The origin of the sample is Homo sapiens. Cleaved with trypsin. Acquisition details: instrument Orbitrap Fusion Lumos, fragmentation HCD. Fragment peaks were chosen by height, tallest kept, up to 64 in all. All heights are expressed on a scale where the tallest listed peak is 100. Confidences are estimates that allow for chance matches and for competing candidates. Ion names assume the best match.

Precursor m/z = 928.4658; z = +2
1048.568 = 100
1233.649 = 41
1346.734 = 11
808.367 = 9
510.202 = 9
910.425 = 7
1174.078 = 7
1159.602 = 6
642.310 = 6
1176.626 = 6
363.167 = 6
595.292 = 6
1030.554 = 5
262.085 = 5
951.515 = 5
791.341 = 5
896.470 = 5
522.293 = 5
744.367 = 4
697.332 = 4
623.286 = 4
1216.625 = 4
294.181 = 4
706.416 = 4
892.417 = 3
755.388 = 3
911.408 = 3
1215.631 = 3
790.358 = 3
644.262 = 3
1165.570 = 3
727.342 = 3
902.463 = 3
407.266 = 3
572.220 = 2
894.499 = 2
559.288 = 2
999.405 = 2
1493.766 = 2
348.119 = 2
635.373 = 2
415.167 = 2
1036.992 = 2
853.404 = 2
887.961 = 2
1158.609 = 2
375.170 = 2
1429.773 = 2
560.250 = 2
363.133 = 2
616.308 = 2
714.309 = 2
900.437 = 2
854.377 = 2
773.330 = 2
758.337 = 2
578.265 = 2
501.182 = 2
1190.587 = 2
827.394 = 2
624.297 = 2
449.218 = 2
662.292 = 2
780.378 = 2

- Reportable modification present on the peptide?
  Yes; oxidation on M4.

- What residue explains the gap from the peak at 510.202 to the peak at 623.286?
  For a gap of 113.084, the match is leucine or isoleucine (L/I), with residue mass 113.084.

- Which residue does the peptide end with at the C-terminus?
  K = lysine.

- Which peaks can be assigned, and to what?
  294.181: y2 +FK | 407.266: y3 +L | 522.293: y4 +D | 635.373: y5 +L | 706.416: y6 +A | 894.499: y8 +ST | 951.515: y9 +G | 1048.568: y10 +P | 1176.626: y11 +Q | 1233.649: y12 +G | 1346.734: y13 +L | 1493.766: y14 +M(ox) | 363.167: b3 +FTN | 510.202: b4 +M(ox) | 623.286: b5 +L | 808.367: b7 +GQ | 1030.554: y10-H2O | 1158.609: y11-H2O | 1159.602: y11-NH3 | 1215.631: y12-H2O | 1216.625: y12-NH3 | 1429.773: y14-CH4SO | 559.288: b5-CH4SO | 616.308: b6-CH4SO | 662.292: b6-H2O | 744.367: b7-CH4SO | 790.358: b7-H2O | 791.341: b7-NH3 | 595.292: a5 | 896.470: prec-CH4SO++ | 262.085: int(NM(ox)) | 363.133: int(TNM(ox)) | 375.170: int(NM(ox)L)

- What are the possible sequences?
  FTNM(ox)LGQPGSTALDLFK
Estimated probability: 0.99

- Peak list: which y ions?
  y2, y3, y4, y5, y6, y8, y9, y10, y11, y12, y13 and y14.

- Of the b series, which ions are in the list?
  b3, b4, b5 and b7.

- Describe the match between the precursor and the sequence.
  The computed m/z is 928.4666; the error is therefore -0.8 ppm.